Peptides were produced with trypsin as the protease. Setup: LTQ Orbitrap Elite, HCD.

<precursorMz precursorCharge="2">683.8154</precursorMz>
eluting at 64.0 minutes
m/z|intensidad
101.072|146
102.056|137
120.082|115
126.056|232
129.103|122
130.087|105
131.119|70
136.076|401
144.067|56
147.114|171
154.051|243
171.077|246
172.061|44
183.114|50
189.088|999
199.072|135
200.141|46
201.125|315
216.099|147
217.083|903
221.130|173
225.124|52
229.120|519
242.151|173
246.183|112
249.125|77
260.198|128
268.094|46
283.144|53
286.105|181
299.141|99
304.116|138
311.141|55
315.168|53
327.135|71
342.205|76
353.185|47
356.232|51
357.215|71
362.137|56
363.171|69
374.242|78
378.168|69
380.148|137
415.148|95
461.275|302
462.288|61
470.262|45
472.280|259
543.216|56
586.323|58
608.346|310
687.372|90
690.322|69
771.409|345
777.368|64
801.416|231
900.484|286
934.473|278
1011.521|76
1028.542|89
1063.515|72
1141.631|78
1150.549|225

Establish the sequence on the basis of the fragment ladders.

With a charge of 2+, the precursor at m/z 683.8154 amounts to 1365.616 Da as a neutral molecule.

y series | from C-terminus | start H2O + H+ (19.018):
y1 147.114: +128.096 = K
y2 246.183: +99.069 = V
y3 374.242: +128.059 = Q
y4 461.275: +87.033 = S
y5 608.346: +147.071 = F
y6 771.409: +163.063 = Y
y7 934.473: +163.064 = Y
y8 1063.515: +129.042 = E
y9 1150.549: +87.034 = S
Last y -> MH+ (whole peptide): 216.07 = possibly D + T, or E + S (order not shown)

Starting from a proton (1.007), the b series reads from the N-terminus:
b2 217.083: +216.076 = possibly D + T, or E + S (order not shown)
b3 304.116: +87.033 = S

So far the sequence reads {216.076}SEYYFSQVK, with masses in place of the unread parts.

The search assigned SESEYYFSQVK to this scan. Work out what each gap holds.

SE weighs 216.075, for the gap of 216.076.
Calculated mass 1365.609 Da; observed 1365.616 Da.

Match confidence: 0.99
Annotated peaks: y1 +K at 147.114, y2 +V at 246.183, y3 +Q at 374.242, y4 +S at 461.275, y5 +F at 608.346, y6 +Y at 771.409, y7 +Y at 934.473, y8 +E at 1063.515, y9 +S at 1150.549, b2 +SE at 217.083, b3 +S at 304.116, y1-18 at 129.103, y1-17 at 130.087, y3-18 at 356.232, y3-17 at 357.215, b2-18 at 199.072, b3-18 at 286.105, b4-18 at 415.148, a2 at 189.088, internal SQ at 216.099, internal YF-28 at 283.144, internal YY-28 at 299.141, internal YF at 311.141, internal SQV at 315.168, internal YY at 327.135, internal SEY-18 at 362.137, internal FSQ at 363.171, internal SEY at 380.148, imm Q at 101.072, imm E at 102.056, imm F at 120.082, imm Y at 136.076